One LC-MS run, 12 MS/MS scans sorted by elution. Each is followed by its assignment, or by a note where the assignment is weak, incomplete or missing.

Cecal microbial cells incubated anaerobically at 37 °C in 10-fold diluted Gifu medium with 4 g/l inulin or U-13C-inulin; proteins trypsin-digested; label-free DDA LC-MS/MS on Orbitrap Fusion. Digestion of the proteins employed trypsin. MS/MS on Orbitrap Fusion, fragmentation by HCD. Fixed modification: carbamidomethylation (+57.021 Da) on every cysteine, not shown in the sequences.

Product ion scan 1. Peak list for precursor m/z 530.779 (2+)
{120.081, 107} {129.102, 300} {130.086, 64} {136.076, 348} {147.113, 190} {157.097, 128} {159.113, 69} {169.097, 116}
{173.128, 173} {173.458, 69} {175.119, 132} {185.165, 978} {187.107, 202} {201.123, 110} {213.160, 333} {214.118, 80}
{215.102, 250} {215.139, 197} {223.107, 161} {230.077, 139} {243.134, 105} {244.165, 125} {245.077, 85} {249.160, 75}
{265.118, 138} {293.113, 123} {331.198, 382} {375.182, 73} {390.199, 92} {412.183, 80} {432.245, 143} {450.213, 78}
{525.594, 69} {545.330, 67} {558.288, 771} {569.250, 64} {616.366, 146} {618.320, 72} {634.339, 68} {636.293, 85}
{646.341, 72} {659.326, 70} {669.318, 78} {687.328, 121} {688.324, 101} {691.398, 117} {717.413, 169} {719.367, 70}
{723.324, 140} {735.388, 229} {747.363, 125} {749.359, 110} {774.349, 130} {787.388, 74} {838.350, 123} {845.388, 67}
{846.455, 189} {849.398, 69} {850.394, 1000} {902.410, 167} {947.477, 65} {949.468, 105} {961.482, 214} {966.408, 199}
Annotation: 129.10 (y1-H2O), 130.09 (y1-NH3), 147.11 (y1), 185.17 (a2), 213.16 (b2), 331.20 (y3), 432.25 (y4), 961.48 (y9)
Ranked matches:
1. VLTEADTPSK, 0.95
Theoretical neutral mass: 1059.5448 Da

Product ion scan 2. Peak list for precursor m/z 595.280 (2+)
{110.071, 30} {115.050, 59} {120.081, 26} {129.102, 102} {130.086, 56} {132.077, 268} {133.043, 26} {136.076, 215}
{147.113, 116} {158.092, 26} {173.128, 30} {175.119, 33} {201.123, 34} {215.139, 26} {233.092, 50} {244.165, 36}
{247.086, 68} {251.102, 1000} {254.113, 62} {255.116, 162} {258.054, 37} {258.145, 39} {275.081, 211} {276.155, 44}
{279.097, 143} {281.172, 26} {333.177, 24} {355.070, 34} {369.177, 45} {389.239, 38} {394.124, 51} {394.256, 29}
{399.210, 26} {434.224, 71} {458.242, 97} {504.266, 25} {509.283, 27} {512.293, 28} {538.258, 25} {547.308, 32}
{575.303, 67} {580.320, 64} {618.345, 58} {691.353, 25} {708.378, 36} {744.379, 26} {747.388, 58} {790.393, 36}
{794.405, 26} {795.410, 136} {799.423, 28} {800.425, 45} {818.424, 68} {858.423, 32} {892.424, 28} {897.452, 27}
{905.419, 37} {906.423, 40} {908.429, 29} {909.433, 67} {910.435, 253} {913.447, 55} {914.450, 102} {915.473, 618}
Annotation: 129.10 (y1-H2O), 130.09 (y1-NH3), 133.04 (imm(C(cam))), 147.11 (y1), 247.09 (a2), 258.05 (b2-NH3), 258.15 (y2-H2O), 275.08 (b2), 276.16 (y2), 333.18 (y3), 458.24 (y9^2), 538.26 (y10^2), 818.42 (y8), 915.47 (y9)
Ranked matches:
1. NCPVDAISGEK, 0.90
Theoretical neutral mass: 1188.5445 Da

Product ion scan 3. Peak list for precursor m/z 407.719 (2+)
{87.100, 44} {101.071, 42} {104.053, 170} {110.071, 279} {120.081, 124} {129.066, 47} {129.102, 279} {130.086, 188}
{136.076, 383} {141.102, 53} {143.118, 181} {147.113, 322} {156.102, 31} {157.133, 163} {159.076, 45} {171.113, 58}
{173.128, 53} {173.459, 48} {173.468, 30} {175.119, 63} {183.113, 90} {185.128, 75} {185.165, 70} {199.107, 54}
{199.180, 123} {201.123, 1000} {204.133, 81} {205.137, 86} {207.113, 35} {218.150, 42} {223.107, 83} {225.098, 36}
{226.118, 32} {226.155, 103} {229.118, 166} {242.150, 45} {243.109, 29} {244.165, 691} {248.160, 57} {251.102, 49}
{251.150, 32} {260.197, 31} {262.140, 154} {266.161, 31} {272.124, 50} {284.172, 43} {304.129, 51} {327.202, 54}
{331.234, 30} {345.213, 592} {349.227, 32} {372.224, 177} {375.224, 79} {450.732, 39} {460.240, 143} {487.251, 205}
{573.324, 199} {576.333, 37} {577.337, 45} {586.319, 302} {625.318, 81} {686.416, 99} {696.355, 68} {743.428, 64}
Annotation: 129.10 (y1-H2O), 130.09 (y1-NH3), 147.11 (y1), 201.12 (a2), 226.12 (internal-GAP), 226.16 (y2-H2O), 229.12 (b2), 244.17 (y2), 272.12 (internal-VDG), 372.22 (y4), 487.25 (y5), 586.32 (y6)
Ranked matches:
1. DLVDGAPK, 0.85
2. none of these, 0.15
Theoretical neutral mass: 813.4232 Da

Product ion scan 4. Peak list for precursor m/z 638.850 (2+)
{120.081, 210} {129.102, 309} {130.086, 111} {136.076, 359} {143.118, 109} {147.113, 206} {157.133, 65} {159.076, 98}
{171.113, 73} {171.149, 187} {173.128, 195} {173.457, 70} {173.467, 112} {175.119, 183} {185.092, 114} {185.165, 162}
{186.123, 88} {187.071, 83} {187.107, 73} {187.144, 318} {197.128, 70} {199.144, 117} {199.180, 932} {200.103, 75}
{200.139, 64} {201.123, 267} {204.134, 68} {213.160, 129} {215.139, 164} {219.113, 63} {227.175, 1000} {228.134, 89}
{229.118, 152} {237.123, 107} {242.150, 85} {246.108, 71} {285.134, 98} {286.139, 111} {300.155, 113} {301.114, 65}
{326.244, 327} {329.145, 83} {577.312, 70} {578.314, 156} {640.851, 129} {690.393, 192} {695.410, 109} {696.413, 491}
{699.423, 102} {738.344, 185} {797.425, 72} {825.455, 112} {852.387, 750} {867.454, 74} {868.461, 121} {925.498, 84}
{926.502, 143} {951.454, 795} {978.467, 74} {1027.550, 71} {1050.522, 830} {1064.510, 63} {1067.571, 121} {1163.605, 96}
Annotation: 129.10 (y1-H2O), 130.09 (y1-NH3), 147.11 (y1), 171.15 (internal-VV-CO), 173.13 (internal-SL-CO), 185.17 (internal-LV-CO), 199.14 (internal-VV), 199.18 (a2), 201.12 (internal-SL), 213.16 (internal-LV), 227.18 (b2), 326.24 (b3), 578.31 (y6), 738.34 (y7), 852.39 (y8), 951.45 (y9), 1050.52 (y10), 1163.61 (y11)
Ranked matches:
1. ILVVNCGSSSLK, 0.98
Theoretical neutral mass: 1275.6857 Da

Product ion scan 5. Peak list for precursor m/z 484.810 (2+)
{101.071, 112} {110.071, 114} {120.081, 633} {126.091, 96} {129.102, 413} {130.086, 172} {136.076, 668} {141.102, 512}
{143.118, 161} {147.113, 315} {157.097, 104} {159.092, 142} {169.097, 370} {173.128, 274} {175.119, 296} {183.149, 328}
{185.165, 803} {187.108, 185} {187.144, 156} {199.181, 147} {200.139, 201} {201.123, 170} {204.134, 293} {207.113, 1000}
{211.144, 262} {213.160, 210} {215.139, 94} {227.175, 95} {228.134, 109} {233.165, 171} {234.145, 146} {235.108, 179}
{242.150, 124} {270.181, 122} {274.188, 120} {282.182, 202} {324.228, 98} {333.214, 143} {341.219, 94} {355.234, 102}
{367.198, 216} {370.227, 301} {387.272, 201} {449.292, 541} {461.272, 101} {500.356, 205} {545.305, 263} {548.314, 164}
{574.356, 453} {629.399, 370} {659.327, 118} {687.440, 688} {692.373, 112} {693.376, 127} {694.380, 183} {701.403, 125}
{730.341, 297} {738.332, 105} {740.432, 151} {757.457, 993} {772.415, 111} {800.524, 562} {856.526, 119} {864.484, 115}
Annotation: 129.10 (y1-H2O), 130.09 (y1-NH3), 147.11 (y1), 183.15 (a2), 211.14 (b2), 282.18 (b3), 461.27 (y4), 574.36 (y5), 687.44 (y6)
Ranked matches:
1. IPAIISLNK, 0.80
2. none of these, 0.20

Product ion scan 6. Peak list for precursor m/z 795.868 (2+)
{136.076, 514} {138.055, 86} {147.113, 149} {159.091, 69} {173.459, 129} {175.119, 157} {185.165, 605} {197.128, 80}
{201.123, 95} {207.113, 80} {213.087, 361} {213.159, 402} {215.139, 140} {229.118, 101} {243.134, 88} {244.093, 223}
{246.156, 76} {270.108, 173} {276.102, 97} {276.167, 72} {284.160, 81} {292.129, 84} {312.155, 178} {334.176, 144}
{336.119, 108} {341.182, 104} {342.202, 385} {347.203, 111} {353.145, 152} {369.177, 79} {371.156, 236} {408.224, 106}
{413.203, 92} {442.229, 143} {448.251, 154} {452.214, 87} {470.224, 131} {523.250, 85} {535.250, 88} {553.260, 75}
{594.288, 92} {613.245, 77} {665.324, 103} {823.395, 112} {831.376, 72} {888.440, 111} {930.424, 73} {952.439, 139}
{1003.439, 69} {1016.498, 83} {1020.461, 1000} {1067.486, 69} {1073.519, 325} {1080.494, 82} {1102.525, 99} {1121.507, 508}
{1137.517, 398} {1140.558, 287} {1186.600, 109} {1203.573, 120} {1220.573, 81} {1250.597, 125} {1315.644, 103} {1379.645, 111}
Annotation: nothing assigned
Ranked matches: no reliable match

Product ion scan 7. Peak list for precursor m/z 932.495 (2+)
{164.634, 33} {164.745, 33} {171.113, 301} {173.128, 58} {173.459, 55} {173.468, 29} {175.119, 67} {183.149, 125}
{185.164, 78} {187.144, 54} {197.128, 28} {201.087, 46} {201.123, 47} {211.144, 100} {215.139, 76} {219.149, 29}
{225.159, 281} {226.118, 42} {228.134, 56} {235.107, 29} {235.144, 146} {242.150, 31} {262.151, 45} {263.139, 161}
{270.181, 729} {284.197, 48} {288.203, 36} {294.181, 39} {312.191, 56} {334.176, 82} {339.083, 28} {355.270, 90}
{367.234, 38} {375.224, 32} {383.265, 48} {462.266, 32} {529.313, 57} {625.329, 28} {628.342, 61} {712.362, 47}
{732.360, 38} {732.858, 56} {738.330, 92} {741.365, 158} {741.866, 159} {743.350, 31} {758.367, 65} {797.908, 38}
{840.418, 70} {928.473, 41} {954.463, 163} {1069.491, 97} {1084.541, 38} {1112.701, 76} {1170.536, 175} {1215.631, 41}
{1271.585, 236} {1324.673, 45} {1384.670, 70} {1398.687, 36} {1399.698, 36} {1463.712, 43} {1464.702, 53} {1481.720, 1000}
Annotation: nothing assigned
Ranked matches: none found

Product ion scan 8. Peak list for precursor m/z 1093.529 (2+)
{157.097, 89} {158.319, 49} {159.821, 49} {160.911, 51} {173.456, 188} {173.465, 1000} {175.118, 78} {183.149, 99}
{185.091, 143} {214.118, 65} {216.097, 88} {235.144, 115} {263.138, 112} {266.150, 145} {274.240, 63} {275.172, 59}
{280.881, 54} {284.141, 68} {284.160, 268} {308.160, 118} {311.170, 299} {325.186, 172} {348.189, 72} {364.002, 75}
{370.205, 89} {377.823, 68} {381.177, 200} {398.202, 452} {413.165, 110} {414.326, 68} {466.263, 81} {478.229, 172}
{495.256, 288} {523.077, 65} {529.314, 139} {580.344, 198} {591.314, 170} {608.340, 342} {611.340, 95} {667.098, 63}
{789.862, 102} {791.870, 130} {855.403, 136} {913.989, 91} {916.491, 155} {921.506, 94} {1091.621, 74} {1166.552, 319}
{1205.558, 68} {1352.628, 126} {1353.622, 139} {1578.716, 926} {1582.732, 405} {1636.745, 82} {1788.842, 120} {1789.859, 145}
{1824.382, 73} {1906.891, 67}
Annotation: 157.10 (a2), 185.09 (b2), 214.12 (internal-VN), 266.15 (b3-H2O), 284.16 (b3), 311.17 (internal-PVN), 325.19 (internal-NPI), 370.21 (a4), 381.18 (b4-NH3), 398.20 (b4), 413.17 (internal-PEGE), 478.23 (b5-NH3), 495.26 (b5), 580.34 (a6), 591.31 (b6-NH3), 608.34 (b6), 611.34 (y5), 789.86 (y14^2), 855.40 (y7), 1166.55 (y10), 1352.63 (y12), 1353.62 (y12 13C), 1578.72 (y14), 1788.84 (y16), 1789.86 (y16 13C)
Ranked matches:
1. SPVNPIPEGEPVDEDYSTIK, 0.90
Theoretical neutral mass: 2185.0427 Da

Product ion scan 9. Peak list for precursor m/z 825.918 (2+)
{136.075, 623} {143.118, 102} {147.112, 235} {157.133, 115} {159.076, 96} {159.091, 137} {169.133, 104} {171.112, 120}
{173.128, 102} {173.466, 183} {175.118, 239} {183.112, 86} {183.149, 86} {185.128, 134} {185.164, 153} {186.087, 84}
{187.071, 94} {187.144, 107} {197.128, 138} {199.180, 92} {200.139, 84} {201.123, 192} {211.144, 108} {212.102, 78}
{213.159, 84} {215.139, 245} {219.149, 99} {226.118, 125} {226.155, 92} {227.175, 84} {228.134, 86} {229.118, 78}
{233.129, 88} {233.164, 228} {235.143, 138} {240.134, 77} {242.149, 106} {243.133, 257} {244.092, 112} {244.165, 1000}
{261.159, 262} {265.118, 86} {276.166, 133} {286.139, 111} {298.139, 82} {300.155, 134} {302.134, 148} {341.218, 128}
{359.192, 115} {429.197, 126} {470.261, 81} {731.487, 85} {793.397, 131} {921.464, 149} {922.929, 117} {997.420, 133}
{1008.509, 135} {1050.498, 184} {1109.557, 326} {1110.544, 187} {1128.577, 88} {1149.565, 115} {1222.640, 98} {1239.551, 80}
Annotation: 136.08 (imm(Y)), 159.08 (a2), 175.12 (y1), 187.07 (b2), 300.16 (b3), 429.20 (b4), 1008.51 (y8), 1109.56 (y9), 1222.64 (y10)
Ranked matches:
1. GEIEITSINNEYLR, 0.90
Theoretical neutral mass: 1649.8261 Da

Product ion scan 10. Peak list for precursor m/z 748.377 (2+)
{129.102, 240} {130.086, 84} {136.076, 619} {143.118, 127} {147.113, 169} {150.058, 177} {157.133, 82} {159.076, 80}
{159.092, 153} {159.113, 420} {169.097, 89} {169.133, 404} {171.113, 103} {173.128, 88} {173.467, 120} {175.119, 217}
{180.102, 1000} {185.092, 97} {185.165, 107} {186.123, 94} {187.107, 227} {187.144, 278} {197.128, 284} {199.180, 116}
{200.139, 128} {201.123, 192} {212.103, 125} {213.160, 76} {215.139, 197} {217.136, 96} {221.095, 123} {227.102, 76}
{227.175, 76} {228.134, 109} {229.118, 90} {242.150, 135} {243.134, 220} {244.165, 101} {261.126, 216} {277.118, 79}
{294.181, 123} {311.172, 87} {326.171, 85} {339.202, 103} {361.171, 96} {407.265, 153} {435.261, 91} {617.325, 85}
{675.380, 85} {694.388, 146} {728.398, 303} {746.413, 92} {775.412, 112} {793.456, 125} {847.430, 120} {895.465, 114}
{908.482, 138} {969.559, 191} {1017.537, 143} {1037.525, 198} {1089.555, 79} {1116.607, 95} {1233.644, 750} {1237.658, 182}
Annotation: 129.10 (y1-H2O), 130.09 (y1-NH3), 136.08 (imm(Y)), 147.11 (y1), 221.10 (b2), 675.38 (b6)
Ranked matches:
1. YGEIVLTDQGCLK, 0.30
2. VDKDEDKIEEFK with an M+1 precursor, 0.10
3. none of these, 0.60

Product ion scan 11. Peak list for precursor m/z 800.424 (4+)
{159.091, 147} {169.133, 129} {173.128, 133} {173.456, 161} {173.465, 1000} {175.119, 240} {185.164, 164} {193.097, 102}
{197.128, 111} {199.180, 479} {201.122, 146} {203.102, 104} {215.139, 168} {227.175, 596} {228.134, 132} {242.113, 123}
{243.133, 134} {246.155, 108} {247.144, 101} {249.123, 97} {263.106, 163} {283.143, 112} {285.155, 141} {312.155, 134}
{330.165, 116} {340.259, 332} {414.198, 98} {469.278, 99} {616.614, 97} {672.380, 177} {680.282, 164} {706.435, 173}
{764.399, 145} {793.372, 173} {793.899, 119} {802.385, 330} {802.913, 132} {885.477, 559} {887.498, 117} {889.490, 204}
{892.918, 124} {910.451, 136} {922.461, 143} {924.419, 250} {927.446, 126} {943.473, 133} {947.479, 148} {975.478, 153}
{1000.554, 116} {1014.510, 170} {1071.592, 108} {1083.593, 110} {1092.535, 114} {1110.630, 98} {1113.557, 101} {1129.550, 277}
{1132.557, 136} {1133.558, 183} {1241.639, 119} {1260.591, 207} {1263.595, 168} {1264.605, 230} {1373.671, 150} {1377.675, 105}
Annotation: nothing assigned
Ranked matches: unassigned

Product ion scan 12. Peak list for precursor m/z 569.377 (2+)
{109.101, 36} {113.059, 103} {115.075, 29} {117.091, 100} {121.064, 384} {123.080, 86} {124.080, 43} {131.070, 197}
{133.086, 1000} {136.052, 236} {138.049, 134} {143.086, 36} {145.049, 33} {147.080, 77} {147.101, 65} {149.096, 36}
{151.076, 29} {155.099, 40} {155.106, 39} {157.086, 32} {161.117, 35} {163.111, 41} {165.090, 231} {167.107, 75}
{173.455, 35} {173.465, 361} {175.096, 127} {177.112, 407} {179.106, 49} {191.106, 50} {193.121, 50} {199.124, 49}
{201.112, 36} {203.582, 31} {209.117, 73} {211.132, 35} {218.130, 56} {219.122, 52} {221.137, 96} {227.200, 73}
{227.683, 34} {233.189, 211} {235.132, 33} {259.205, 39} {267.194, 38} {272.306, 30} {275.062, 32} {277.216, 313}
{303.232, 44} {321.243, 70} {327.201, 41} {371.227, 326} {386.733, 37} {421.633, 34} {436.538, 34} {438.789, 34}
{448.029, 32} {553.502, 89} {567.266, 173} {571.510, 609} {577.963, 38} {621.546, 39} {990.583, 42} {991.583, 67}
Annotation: nothing assigned
Ranked matches: no reliable match